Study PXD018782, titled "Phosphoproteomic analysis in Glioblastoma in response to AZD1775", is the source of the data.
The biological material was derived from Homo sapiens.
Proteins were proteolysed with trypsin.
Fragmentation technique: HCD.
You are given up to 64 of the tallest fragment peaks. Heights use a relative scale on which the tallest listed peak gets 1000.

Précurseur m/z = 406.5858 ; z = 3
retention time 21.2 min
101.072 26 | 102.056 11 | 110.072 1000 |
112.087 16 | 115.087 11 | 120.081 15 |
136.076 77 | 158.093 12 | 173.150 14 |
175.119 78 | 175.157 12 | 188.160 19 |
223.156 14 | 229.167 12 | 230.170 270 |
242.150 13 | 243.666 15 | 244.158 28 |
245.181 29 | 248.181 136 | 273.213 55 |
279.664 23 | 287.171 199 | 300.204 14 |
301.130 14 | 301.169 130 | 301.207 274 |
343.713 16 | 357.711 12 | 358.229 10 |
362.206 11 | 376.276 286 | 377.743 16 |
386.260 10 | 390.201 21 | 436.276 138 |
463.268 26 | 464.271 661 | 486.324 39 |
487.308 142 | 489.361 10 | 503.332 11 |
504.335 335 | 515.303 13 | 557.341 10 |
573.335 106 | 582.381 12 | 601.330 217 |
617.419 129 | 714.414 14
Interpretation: [+229.1629]-AYHAGLK[+229.1629] - 0.95
Modified residues: a TMT 6/10/11-plex tag on the N-terminus and a TMT 6/10/11-plex tag on K7
Monoisotopic mass: 1216.7334 Da
Explained intensity: 72%
Bonds covered: 5 of 6
From protein: ATP-dependent DNA helicase Q5 (RECQL5, O94762)
Taxon: Homo sapiens
Measured neutral mass: 1216.736 Da
Annotation:
376.276: y1
489.361: y2
245.181: y2++
617.419: y4
377.743: y5++
301.207: b1
464.271: b2
601.330: b3
301.169: b3++
273.213: a1
436.276: a2
573.335: a3
242.150: internal AGL
301.130: internal YH
110.072: imm H
136.076: imm Y
230.170: intact tag